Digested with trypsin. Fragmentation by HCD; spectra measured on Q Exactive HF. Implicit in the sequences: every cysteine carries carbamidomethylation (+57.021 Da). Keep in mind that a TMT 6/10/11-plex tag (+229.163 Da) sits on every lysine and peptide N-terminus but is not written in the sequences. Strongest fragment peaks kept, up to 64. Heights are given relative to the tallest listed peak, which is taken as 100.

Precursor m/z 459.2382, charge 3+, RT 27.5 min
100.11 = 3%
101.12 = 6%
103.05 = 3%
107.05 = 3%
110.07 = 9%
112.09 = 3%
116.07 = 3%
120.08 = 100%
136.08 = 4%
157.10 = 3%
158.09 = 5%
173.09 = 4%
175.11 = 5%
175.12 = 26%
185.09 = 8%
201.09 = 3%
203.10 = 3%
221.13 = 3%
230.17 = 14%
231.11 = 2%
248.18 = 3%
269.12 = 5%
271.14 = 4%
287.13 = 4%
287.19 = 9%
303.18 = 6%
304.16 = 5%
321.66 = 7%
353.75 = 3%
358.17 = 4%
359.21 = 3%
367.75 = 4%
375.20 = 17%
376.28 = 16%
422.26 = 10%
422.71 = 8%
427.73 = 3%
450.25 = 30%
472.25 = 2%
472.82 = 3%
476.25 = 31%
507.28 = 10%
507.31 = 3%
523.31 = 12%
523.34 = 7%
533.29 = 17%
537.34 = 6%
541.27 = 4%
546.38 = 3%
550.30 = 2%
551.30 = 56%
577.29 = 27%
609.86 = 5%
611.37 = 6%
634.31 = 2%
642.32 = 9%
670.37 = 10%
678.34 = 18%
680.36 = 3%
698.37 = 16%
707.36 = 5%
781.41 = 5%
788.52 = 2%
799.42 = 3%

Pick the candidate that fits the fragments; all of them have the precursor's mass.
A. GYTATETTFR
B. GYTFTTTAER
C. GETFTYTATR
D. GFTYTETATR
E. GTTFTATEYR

B
How many b and y ions match? 4 for A, 11 for B, 2 for C, 6 for D and 2 for E.

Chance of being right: 99%
Ions assigned: imm(R-NH3) = 112.09 | imm(F) = 120.08 | imm(Y) = 136.08 | y1-NH3 = 158.09 | TA internal = 173.09 | TT-CO internal = 175.11 | y1 = 175.12 | TT-H2O internal = 185.09 | AE internal = 201.09 | TT internal = 203.10 | whole tag = 230.17 | y2-NH3 = 287.13 | b1 = 287.19 | y2 = 304.16 | y3-NH3 = 358.17 | y3 = 375.20 | a2 = 422.26 | b2 = 450.25 | y4 = 476.25 | a3 = 523.31 | b3-H2O = 533.29 | b3 = 551.30 | y5 = 577.29 | a4 = 670.37 | y6 = 678.34 | b4-H2O = 680.36 | b4 = 698.37 | b5-H2O = 781.41 | b5 = 799.42